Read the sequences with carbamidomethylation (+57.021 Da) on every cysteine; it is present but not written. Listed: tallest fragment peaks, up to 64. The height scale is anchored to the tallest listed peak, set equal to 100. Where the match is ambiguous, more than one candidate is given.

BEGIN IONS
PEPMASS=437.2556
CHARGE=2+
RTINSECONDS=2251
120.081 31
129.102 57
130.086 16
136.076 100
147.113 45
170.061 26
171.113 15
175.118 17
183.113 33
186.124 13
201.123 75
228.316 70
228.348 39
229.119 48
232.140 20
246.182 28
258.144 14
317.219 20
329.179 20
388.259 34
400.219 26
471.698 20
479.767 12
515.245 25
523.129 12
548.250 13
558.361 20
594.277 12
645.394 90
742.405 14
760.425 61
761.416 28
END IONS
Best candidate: LDSAVAAVK - 99%
PTMs: none
Formula: C38H68N10O13
Calculated monoisotopic mass: 872.4967 Da
Precursor mass error: -0.1 ppm
Bond coverage: 7 of 8
From protein: Thiol-disulfide oxidoreductase resA (resA_2, A0AAX2J290)
Protein positions: 147-155
Species: Kingella kingae
Neutral mass: 872.497 Da
Peak annotations:
- y1, 147.113
- y2, 246.182
- y3, 317.219
- y4, 388.259
- y6, 558.361
- y7, 645.394
- y8, 760.425
- b2, 229.119
- y1-H2O, 129.102
- y1-NH3, 130.086
- y8-H2O, 742.405
- a2, 201.123
- internal AV, 171.113
- internal SAV, 258.144

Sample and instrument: This sample is of Kingella kingae PYKK081 origin. The digesting enzyme was trypsin. Run on Orbitrap Exploris 480.